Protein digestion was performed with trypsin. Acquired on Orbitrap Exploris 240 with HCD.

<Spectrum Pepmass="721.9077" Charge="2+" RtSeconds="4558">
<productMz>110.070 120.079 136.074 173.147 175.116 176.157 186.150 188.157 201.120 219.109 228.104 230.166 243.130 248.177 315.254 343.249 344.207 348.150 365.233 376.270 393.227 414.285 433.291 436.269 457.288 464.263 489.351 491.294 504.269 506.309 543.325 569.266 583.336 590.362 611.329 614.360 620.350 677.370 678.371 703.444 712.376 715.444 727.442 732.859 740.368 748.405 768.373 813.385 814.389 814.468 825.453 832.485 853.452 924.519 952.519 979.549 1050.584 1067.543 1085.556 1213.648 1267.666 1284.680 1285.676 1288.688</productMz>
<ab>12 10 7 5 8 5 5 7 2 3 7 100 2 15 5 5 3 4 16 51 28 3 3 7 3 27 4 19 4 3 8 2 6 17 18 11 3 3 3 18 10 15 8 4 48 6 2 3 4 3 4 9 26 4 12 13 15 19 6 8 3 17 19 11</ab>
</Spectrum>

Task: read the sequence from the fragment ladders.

The precursor is at m/z 721.9077, its charge is 2+, and its neutral mass is 1441.801 Da.

y-ion ladder, read starting at the C-terminus, from H2O plus a proton (19.018):
y1 376.270: +357.252 = K(+229.16)
y2 491.294: +115.024 = D
y3 590.362: +99.068 = V
y4 703.444: +113.082 = L/I
y5 832.485: +129.041 = E
y6 979.549: +147.064 = F
y7 1050.584: +71.035 = A
Delta (MH+ - last y): 392.22 = Y with the terminal +229.16

b fragments, read from the N-terminus, starting with one proton (1.007):
b1 393.227: +392.220 = Y with the terminal +229.16
b2 464.263: +71.036 = A
b3 611.329: +147.066 = F
b4 740.368: +129.039 = E
b5 853.452: +113.084 = L/I
b6 952.519: +99.067 = V
b7 1067.543: +115.024 = D
(MH+ - H2O) less the final b ion: 357.25 = K(+229.16)

The peptide (+229.16)-YAFELVDK(+229.16) is the match, with a theoretical mass of 1441.822 Da. Telling L from I takes more than these masses.

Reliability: very strong
Fragment assignments:
mz,ion
230.166,intact tag
376.270,y1+
740.368,b4+
393.227,b1+
464.263,b2+
853.452,b5+
491.294,y2+
1067.543,b7+
611.329,b3+
703.444,y4+
590.362,y3+
365.233,a1+
1050.584,y7+
979.549,y6+
952.519,b6+
712.376,a4+
120.079,F immonium
832.485,y5+
136.074,Y immonium
436.269,a2+
583.336,a3+
825.453,a5+
924.519,a6+
348.150,AFE internal
814.468,y5-H2O+
219.109,AF internal
243.130,EL internal